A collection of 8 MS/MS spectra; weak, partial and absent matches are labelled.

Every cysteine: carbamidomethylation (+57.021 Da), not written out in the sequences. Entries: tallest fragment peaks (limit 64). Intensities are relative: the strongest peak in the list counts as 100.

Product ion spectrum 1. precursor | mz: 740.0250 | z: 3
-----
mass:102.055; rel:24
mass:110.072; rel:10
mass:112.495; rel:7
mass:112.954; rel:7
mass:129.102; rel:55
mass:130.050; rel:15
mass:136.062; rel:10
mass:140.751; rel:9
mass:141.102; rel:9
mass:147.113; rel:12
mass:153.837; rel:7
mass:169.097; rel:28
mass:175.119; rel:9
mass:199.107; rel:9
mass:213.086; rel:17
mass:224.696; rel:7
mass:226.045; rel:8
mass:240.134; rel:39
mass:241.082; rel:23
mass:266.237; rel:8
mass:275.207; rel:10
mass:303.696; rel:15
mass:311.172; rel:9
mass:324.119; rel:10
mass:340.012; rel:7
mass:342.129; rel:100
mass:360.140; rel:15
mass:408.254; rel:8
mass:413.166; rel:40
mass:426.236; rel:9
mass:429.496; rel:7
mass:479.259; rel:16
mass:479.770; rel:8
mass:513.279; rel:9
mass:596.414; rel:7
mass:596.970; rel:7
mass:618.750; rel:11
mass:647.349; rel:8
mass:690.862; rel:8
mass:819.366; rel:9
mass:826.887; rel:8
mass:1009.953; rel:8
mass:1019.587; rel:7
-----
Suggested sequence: none found
Measured neutral mass: 2217.053 Da

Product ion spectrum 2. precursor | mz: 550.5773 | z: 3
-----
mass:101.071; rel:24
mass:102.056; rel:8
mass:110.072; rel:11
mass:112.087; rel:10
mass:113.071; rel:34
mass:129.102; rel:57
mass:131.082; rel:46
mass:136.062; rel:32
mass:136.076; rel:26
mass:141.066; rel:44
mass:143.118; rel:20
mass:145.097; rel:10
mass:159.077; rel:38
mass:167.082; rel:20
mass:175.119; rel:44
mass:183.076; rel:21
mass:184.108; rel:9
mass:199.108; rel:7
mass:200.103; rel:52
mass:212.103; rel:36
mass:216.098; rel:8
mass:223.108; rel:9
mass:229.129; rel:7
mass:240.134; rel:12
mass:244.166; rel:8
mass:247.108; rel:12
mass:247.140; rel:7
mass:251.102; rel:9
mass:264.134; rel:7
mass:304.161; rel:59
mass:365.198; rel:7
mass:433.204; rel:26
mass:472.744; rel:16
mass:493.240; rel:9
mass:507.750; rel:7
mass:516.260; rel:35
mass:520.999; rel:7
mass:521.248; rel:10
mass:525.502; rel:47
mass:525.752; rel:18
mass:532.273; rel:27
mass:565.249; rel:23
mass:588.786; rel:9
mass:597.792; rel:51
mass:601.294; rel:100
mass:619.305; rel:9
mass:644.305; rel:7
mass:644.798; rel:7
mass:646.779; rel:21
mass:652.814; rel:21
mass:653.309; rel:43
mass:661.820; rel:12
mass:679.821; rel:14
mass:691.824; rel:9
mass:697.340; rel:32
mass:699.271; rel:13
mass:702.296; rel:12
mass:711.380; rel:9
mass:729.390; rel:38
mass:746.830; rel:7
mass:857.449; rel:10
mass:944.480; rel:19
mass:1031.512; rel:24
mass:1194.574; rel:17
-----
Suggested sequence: GTAQYSSQKS(ph)VEER
Posterior probability: 0.99
Protein: Plakophilin-2 (PKP2, Q99959); Location: 126-139; Species: Homo sapiens; Measured neutral mass: 1648.710 Da; Order not fixed by the main ion series: G1-T2, A3-Q4, S6-K9
Fragment assignments: 101.071 is immonium Q, 102.056 is immonium E, 112.087 is immonium R-NH3, 131.082 is a2, 136.076 is immonium Y, 141.066 is b2-H2O, 159.077 is b2, 175.119 is y1, 200.103 is internal AQ, 212.103 is b3-H2O, 216.098 is internal SQ, 223.108 is internal YS-CO, 251.102 is internal YS, 304.161 is y2, 365.198 is y6-H3PO4++, 433.204 is y3, 472.744 is y8-H3PO4++, 516.260 is y9-H3PO4++, 532.273 is y4, 565.249 is y9++, 597.792 is y10-H3PO4++, 601.294 is y5-H3PO4, 646.779 is y10++, 661.820 is y11-H3PO4++, 697.340 is y12-H3PO4++, 699.271 is y5, 702.296 is y11-NH3++, 729.390 is y6-H3PO4, 857.449 is y7-H3PO4, 944.480 is y8-H3PO4, 1031.512 is y9-H3PO4, 1194.574 is y10-H3PO4

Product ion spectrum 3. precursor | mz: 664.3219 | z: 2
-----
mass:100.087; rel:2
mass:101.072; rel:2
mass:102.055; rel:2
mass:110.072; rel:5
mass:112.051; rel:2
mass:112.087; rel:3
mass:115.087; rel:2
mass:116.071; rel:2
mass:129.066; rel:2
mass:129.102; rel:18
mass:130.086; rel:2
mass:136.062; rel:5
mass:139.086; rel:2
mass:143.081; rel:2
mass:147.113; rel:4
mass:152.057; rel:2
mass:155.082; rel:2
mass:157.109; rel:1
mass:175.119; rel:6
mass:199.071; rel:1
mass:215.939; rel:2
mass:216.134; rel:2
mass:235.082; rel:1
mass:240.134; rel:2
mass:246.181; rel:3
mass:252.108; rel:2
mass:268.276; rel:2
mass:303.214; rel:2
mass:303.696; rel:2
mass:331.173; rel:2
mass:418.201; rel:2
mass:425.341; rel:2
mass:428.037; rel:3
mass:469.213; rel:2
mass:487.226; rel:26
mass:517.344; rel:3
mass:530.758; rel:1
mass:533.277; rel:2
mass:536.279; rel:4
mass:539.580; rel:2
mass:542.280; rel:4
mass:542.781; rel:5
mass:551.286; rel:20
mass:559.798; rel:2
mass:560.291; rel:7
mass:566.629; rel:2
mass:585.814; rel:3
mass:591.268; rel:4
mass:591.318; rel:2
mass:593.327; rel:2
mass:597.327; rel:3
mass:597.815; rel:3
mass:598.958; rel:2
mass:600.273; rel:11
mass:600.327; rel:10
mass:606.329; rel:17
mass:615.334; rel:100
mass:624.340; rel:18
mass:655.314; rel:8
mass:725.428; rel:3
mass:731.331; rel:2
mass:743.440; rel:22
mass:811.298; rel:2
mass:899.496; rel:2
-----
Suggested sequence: SSRSS(ph)PELTRK
Posterior probability: 0.98
Protein: Serine/arginine repetitive matrix protein 2 (SRRM2, Q9UQ35); Location: 1690-1700; Species: Homo sapiens; Measured neutral mass: 1326.629 Da; Order not fixed by the main ion series: S1-R3, P6-E7, L8-T9
Fragment assignments: 102.055 is immonium E, 112.087 is immonium R-NH3, 129.102 is y1-H2O, 130.086 is y1-NH3, 147.113 is y1, 303.214 is y2, 331.173 is b3, 418.201 is b4, 487.226 is b5-H3PO4, 517.344 is y4, 542.280 is b10-H3PO4++, 542.781 is b10-H3PO4++ isotope, 591.268 is b10++, 597.327 is internal PELTR, 615.334 is prec-H3PO4++, 655.314 is prec-H2O++, 725.428 is y6-H2O, 743.440 is y6, 811.298 is b7, 899.496 is y8-H3PO4

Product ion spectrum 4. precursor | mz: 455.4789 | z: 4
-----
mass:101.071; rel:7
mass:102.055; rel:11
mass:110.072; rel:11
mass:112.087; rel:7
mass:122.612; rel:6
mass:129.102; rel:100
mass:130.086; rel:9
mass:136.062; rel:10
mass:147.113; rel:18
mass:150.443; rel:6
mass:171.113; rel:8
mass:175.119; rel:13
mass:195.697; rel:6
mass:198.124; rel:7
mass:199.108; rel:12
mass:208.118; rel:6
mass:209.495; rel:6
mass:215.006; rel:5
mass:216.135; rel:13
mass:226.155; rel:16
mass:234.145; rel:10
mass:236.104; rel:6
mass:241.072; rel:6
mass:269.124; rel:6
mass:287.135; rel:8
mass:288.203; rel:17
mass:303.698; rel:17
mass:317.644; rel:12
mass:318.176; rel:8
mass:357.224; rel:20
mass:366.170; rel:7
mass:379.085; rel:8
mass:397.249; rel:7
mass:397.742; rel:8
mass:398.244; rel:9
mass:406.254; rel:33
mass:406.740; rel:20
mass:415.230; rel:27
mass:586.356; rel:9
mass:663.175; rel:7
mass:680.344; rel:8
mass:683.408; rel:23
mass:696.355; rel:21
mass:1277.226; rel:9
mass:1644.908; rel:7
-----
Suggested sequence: not identified
Measured neutral mass: 1817.886 Da

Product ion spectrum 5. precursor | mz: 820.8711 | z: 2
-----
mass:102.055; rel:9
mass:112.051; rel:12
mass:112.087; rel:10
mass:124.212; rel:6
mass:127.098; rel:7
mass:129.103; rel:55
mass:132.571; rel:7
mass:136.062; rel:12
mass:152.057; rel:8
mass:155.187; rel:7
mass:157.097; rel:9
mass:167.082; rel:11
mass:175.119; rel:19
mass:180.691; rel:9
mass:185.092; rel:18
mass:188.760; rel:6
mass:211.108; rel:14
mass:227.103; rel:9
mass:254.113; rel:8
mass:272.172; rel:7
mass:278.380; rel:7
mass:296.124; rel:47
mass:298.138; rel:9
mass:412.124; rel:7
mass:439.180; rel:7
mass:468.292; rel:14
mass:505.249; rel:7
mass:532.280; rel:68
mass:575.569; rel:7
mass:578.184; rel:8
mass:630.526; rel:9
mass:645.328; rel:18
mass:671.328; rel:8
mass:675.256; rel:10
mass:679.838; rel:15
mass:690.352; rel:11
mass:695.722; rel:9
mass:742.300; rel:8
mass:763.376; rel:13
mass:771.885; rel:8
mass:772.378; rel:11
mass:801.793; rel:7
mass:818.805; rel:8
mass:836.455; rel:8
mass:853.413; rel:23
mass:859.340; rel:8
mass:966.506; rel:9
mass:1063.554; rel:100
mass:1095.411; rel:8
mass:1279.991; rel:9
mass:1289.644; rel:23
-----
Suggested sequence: SPS(ph)PEPIYNSEGKR
Posterior probability: 0.98
Protein: Splicing factor 1 (SF1, Q15637); Location: 80-93; Species: Homo sapiens; Measured neutral mass: 1639.728 Da; Order not fixed by the main ion series: S1-P2, P4-E5, N9-K13
Fragment assignments: 102.055 is immonium E, 112.087 is immonium R-NH3, 157.097 is a2, 167.082 is b2-H2O, 175.119 is y1, 185.092 is b2, 227.103 is internal PE, 254.113 is b3-H3PO4, 532.280 is y9++, 578.184 is b5, 645.328 is y11++, 679.838 is y12-H3PO4++, 690.352 is y6, 771.885 is prec-H3PO4++, 772.378 is prec-H3PO4++ isotope, 853.413 is y7, 966.506 is y8, 1063.554 is y9, 1289.644 is y11

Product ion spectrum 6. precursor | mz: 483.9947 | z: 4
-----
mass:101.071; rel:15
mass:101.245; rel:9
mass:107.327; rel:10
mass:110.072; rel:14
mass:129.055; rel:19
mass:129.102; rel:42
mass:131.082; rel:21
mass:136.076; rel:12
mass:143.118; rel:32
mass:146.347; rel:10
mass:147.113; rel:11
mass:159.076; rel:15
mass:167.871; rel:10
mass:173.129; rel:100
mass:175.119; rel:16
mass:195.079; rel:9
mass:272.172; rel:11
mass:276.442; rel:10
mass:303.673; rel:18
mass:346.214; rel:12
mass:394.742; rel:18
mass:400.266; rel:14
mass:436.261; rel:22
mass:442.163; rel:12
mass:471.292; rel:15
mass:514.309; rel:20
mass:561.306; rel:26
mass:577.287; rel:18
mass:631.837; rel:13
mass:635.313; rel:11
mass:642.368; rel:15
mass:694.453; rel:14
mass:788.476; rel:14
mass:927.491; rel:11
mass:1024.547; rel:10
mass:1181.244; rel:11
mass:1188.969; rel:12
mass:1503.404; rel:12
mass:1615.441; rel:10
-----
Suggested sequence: unidentified
Measured neutral mass: 1931.950 Da

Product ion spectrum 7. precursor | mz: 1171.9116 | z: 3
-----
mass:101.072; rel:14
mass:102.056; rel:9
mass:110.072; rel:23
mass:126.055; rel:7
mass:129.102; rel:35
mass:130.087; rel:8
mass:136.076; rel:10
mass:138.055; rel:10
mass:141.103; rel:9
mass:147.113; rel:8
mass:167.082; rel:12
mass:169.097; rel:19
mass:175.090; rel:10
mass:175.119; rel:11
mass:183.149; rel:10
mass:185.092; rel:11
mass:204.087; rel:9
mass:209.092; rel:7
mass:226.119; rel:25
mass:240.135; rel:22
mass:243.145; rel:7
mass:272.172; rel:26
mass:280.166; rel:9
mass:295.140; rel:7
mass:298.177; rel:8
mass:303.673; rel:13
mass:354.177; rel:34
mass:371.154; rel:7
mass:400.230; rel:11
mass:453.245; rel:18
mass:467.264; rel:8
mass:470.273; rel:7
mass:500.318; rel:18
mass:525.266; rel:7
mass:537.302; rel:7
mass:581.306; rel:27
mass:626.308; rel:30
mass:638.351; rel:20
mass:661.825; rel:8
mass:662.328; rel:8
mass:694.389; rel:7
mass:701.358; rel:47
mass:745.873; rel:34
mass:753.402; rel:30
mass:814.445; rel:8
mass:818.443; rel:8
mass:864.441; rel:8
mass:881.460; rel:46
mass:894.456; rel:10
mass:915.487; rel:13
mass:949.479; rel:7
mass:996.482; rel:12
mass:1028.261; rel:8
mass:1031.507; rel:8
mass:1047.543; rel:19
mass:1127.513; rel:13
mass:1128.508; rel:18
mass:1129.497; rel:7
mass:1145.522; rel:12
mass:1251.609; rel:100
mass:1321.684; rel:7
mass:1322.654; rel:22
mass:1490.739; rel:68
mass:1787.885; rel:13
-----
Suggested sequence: no reliable match
Measured neutral mass: 3512.713 Da

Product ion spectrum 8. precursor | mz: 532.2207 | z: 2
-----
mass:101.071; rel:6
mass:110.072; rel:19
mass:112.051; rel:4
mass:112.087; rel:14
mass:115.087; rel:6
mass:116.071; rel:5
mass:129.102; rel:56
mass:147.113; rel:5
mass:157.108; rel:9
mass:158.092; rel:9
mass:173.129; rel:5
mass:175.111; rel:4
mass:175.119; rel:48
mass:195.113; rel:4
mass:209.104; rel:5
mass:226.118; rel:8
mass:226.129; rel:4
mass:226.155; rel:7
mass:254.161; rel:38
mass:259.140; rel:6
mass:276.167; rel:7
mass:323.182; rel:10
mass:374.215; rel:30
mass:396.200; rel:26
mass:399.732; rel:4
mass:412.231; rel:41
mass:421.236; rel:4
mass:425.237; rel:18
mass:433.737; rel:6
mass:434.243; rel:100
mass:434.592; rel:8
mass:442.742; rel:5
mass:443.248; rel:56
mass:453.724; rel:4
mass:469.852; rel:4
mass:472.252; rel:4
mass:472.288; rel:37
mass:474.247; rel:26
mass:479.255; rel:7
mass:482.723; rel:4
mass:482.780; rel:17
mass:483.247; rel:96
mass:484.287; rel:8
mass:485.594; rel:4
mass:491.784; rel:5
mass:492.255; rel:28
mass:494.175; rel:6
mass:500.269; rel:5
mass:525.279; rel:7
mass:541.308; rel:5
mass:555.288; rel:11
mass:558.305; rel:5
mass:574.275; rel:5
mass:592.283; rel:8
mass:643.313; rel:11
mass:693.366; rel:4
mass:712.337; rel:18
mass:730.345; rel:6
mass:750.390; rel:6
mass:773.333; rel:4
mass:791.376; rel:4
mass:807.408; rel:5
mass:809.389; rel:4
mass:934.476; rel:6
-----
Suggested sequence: RS(ph)TS(ph)LPSR
Posterior probability: 0.70
Other candidates: RST(ph)S(ph)LPSR (0.20); RS(ph)TSLPS(ph)R (0.05)
Protein: Polyunsaturated fatty acid lipoxygenase ALOX12 (ALOX12, P18054); Location: 243-250; Species: Homo sapiens; Measured neutral mass: 1062.427 Da
Fragment assignments (first sequence): 112.087 is immonium R-NH3, 157.108 is y1-H2O, 158.092 is y1-NH3, 175.119 is y1, 226.129 is b2-H3PO4, 472.288 is y4, 483.247 is prec-H3PO4++, 494.175 is b4-H3PO4, 541.308 is y5-H3PO4, 791.376 is b7-H3PO4

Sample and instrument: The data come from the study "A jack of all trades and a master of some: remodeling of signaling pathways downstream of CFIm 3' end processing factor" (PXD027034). Derived from Homo sapiens. Note that the instrument was Q Exactive HF.